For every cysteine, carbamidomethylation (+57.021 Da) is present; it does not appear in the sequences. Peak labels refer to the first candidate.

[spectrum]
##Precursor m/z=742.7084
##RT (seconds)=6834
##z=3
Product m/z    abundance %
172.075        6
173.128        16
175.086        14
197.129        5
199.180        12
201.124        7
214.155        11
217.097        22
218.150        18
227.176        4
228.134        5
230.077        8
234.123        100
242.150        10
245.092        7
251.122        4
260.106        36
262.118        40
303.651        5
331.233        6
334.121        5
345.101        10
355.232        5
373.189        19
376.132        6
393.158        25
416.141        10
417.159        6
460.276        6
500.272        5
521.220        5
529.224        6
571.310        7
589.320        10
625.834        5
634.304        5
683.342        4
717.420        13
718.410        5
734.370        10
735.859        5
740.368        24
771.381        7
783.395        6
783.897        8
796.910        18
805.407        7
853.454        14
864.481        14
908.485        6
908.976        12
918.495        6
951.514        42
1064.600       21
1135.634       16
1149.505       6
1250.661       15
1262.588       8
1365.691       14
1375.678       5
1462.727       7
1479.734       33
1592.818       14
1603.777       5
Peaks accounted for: [(199.180, "int(LI-CO)"), (201.124, "y2-NH3"), (214.155, "int(QL-CO)"), (218.150, "y2"), (227.176, "int(LI)"), (228.134, "int(IN)"), (230.077, "int(ND)"), (234.123, "a2"), (242.150, "int(QL)"), (245.092, "b2-NH3"), (260.106, "int(MQ)"), (262.118, "b2"), (331.233, "y3"), (345.101, "int(NDD)"), (355.232, "int(QLI)"), (373.189, "int(MQL)"), (376.132, "b3-NH3"), (393.158, "b3"), (416.141, "int(NDDA)"), (460.276, "y4"), (500.272, "int(KEEI)"), (521.220, "b4"), (571.310, "y5-H2O"), (589.320, "y5"), (625.834, "y11++"), (634.304, "b5"), (683.342, "y12++"), (717.420, "y6"), (740.368, "y13++"), (796.910, "y14++"), (853.454, "y15++"), (864.481, "y7"), (908.485, "y16-H2O++"), (908.976, "y16-NH3++"), (951.514, "y8"), (1064.600, "y9"), (1135.634, "y10"), (1250.661, "y11"), (1365.691, "y12"), (1479.734, "y13"), (1592.818, "y14")]
ID: NFMQLINDDALSFKEEIAK, secure
Modifications: none
Elemental formula: C99H156N24O32S
Calculated monoisotopic mass: 2225.1038 Da
Error: -0.2 ppm
Share of listed intensity explained: 78%
From protein: CRISPR-associated endonuclease Cas9 (cas9, Q8DTE3)
Residues: 693-711
Organism: Streptococcus mutans

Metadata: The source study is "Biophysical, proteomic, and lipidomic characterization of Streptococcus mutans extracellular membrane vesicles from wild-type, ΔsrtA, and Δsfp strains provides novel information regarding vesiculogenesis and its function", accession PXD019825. Sample origin: Streptococcus mutans serotype C. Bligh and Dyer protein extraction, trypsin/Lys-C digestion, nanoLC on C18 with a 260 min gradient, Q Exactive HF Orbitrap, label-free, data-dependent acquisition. Sample details: material: cytoplasmic membrane; medium: Terleckyj defined medium; genotype: wild type. The protein sample was treated with trypsin for digestion. Tandem mass spectra were obtained on Q Exactive HF.